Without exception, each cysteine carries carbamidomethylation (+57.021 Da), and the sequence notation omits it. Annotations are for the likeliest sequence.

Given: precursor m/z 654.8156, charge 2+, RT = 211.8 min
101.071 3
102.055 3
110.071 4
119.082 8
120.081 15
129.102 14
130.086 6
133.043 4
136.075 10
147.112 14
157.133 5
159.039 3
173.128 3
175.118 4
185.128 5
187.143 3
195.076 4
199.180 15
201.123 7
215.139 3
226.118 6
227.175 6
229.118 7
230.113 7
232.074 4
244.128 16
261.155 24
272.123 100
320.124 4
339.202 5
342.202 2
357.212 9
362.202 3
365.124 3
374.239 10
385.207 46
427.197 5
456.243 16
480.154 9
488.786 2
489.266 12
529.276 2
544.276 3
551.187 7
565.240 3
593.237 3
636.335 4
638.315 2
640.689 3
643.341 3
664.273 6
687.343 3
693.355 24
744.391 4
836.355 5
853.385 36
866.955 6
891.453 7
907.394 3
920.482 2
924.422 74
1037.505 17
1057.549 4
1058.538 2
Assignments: 120.081 immonium F; 129.102 y1-H2O; 130.086 y1-NH3; 133.043 immonium C(cam); 147.112 y1; 157.133 internal IA-CO; 159.039 b1; 185.128 internal IA; 199.180 internal II-CO; 201.123 internal DI-CO; 227.175 internal II; 229.118 internal DI; 232.074 internal AC; 244.128 a2; 261.155 y2; 272.123 b2; 320.124 internal GFD; 357.212 a3; 365.124 internal CGF; 374.239 y3; 385.207 b3; 427.197 y7(2+); 456.243 b4; 480.154 internal CGFD; 489.266 y4; 636.335 y5; 693.355 y6; 836.355 y7-NH3; 853.385 y7; 907.394 y8-NH3; 924.422 y8; 1037.505 y9
Assignment: (carb)-DIIACGFDINK
Match confidence: very high
Modifications: carbamylation on the N-terminus; Formula: C56H89N15O19S; Precursor mass error: -1.0 ppm; Intensity explained: 80%; Bonds covered: 10 of 10; Protein's organism: Homo sapiens; Stretches of unproven order: none

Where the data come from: The sample under study is from Homo sapiens. The sample: material: cell line; strain: 59M. Protease: trypsin. Acquired with HCD fragmentation.